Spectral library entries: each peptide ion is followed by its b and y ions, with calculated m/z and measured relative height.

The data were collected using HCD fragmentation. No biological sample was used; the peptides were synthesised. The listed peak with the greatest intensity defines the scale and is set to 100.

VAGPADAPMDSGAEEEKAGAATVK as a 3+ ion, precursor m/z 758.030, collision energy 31
845.901:100.0 [y17 2+]
881.420:30.0 [y18 2+]
938.933:18.0 [y19 2+]
147.113:15.0 [y1]
674.341:14.0 [y14 2+]
171.113:12.0 [b2]
731.855:12.0 [y15 2+]
974.452:11.0 [y20 2+]
617.362:9.0 [y7]
745.457:8.0 [y8]
546.325:7.0 [y6]
797.375:7.0 [y16 2+]
1003.542:7.0 [y10]
1260.643:7.0 [y13]
347.229:6.0 [y3]
1132.584:6.0 [y11]
1347.675:6.0 [y14]
228.134:5.0 [b3]
246.181:5.0 [y2]
874.499:5.0 [y9]
1051.489:5.0 [y22 2+]
1203.622:5.0 [y12]
418.266:4.0 [y4]
582.288:4.0 [b7]
1022.978:4.0 [y21 2+]
1462.702:4.0 [y15]
1690.795:3.0 [y17]
502.275:2.0 [y10 2+]
511.251:2.0 [b6]
630.825:2.0 [y13 2+]
1593.742:2.0 [y16]

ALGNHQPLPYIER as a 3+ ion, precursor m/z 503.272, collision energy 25
677.362:100.0 [y5]
339.184:19.0 [y5 2+]
662.344:15.0 [y11 2+]
621.310:13.0 [b6]
359.685:12.0 [b7 2+]
718.363:7.0 [b7]
831.447:7.0 [b8]
416.227:6.0 [b8 2+]
580.309:6.0 [y4]
887.499:6.0 [y7]
185.128:5.0 [b2]
311.159:5.0 [b6 2+]
417.246:4.0 [y3]
175.119:2.0 [y1]
576.812:2.0 [y9 2+]
718.886:2.0 [y12 2+]

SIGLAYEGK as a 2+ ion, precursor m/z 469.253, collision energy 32
737.383:100.0 [y7]
567.277:27.0 [y5]
201.123:23.0 [b2]
204.134:20.0 [y2]
496.240:20.0 [y4]
333.177:18.0 [y3]
258.145:14.0 [b3]
680.361:7.0 [y6]
147.113:2.0 [y1]

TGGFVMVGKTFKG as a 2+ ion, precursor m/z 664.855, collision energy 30
867.476:100.0 [y8]
637.367:67.2 [y6]
363.166:63.8 [b4]
216.098:48.3 [b3]
966.544:44.8 [y9]
736.435:43.1 [y7]
462.235:39.6 [b5]
434.241:34.5 [y8 2+]
204.134:25.9 [y2]
159.076:20.7 [b2]
452.250:19.0 [y4]
585.821:15.5 [y11 2+]
593.275:15.5 [b6]
614.331:10.3 [y12 2+]
351.203:8.6 [y3]
557.310:8.6 [y10 2+]
580.345:8.6 [y5]
483.776:6.9 [y9 2+]
692.344:6.9 [b7]
1113.613:6.9 [y10]
978.508:5.2 [b10]

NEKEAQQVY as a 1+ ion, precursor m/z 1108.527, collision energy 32
501.230:100.0 [b4]
572.267:75.0 [b5]
927.453:60.0 [b8]
828.385:54.0 [b7]
700.326:48.0 [b6]
244.093:35.0 [b2]
372.188:26.0 [b3]
865.441:25.0 [y7]
409.208:8.0 [y3]
281.150:7.0 [y2]
737.346:7.0 [y6]

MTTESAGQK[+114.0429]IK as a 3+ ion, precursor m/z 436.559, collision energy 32
502.335:100.0 [y3]
687.415:95.0 [y5]
845.484:69.0 [y7]
147.113:57.0 [y1]
260.197:43.0 [y2]
630.393:42.0 [y4]
758.452:33.0 [y6]
233.095:29.0 [b2]
974.527:23.0 [y8]
550.218:12.0 [b5]
463.186:8.0 [b4]
315.700:7.0 [y4 2+]
344.211:4.0 [y5 2+]
423.246:4.0 [y7 2+]
538.291:4.0 [y9 2+]
334.143:3.0 [b3]
379.730:3.0 [y6 2+]
588.815:3.0 [y10 2+]
621.255:2.0 [b6]
1075.574:1.0 [y9]

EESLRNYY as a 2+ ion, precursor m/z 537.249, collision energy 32
815.405:100.0 [y6]
182.081:45.0 [y1]
615.289:34.0 [y4]
728.373:19.0 [y5]
729.353:18.0 [b6]
944.447:12.0 [y7]
345.145:10.0 [y2]
892.416:10.0 [b7]
259.092:7.0 [b2]

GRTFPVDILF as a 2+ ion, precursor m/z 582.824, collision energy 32
773.394:100.0 [b7]
886.478:47.0 [b8]
166.086:11.0 [y1]
279.170:11.0 [y2]
387.201:9.0 [b7 2+]
999.562:9.0 [b9]
462.246:5.0 [b4]
280.153:4.0 [b5 2+]
443.743:4.0 [b8 2+]
658.367:4.0 [b6]
329.687:1.0 [b6 2+]